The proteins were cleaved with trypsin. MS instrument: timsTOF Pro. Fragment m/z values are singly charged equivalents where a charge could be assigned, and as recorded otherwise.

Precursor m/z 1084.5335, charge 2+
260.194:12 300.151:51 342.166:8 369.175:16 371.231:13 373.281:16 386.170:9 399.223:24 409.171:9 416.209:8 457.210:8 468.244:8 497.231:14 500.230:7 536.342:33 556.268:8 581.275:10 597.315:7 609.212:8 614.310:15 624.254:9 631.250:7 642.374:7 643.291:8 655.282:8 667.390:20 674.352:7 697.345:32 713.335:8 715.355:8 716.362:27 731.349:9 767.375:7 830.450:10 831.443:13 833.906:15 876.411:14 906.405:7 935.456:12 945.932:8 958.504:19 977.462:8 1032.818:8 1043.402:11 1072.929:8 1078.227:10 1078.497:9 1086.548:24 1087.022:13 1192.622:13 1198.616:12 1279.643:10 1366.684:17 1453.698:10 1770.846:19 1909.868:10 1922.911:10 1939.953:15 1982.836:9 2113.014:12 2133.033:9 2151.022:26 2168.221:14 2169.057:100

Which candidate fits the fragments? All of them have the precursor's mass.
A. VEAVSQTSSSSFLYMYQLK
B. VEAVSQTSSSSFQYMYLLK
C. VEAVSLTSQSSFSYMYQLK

Choose B, VEAVSQTSSSSFQYMYLLK.

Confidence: secure, 99%
Fragment matches: y2 (260.194), b3 (300.151), a4 (371.231), y3 (373.281), b4 (399.223), internal-SSSF (409.171), b5-H2O (468.244), y4 (536.342), b6 (614.310), y5 (667.390), b7-H2O (697.345), b7 (715.355), y6 (830.450), y15-H2O(2+) (876.411), y7 (958.504), y9 (1192.622), y10 (1279.643), y11 (1366.684), y12 (1453.698), y17-NH3 (1922.911), y17 (1939.953)